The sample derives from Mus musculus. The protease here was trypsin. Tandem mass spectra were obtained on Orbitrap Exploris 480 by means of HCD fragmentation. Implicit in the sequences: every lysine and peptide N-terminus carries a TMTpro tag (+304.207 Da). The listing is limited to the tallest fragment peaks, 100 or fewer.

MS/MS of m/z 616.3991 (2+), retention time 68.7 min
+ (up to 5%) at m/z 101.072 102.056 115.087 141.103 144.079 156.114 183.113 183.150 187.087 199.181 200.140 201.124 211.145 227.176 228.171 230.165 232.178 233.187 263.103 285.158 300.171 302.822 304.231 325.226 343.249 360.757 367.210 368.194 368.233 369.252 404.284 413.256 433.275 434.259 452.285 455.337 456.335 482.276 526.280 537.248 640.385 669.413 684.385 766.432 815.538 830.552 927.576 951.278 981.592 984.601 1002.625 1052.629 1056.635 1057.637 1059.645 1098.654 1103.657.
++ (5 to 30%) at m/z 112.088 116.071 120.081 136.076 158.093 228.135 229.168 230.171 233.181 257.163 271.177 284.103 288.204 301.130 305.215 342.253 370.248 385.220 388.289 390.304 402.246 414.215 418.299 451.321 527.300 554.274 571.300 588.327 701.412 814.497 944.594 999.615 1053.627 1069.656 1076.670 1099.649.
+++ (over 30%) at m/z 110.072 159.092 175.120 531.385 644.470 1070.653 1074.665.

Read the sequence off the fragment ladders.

Precursor (2+) at m/z 616.3991: neutral mass 1230.784 Da.

y ions in order from the C-terminus, measured from water plus a proton (19.018):
y1 175.120: +156.102 = R
y2 288.204: +113.084 = L/I
y3 402.246: +114.042 = N
y4 588.327: +186.081 = W
y5 701.412: +113.085 = L/I
y6 814.497: +113.085 = L/I
The gap from the last y ion to the whole peptide (MH+) is 417.29, which corresponds to L/I with the terminal +304.21

b ions in order from the N-terminus, measured from a proton (1.007):
b1 418.299: +417.292 = L/I with the terminal +304.21
b2 531.385: +113.086 = L/I
b3 644.470: +113.085 = L/I
b4 830.552: +186.082 = W
b5 944.594: +114.042 = N
The gap from the last b ion to the whole peptide (MH+, less water) is 269.19, which corresponds to maybe L/I + R; order not shown

The matched peptide is IIIWNLR, calculated mass 1230.777 Da. Note that the steps do not separate L from I.

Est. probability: 0.99
Ion assignments:
y1+	175.12
b3+	644.47
b2+	531.39
Imm-W	159.09
b1+	418.30
tag ion	305.22
y6+	814.50
y3-NH3+	385.22
y2+	288.20
a1+	390.30
y4+	588.33
y1-NH3+	158.09
int IWN	414.22
y5+	701.41
y2-NH3+	271.18
y4-NH3+	571.30
Imm-R-NH3	112.09
int IIWN	527.30
b5+	944.59
y3+	402.25
b4+	830.55
y5-NH3+	684.39
int IIW	413.26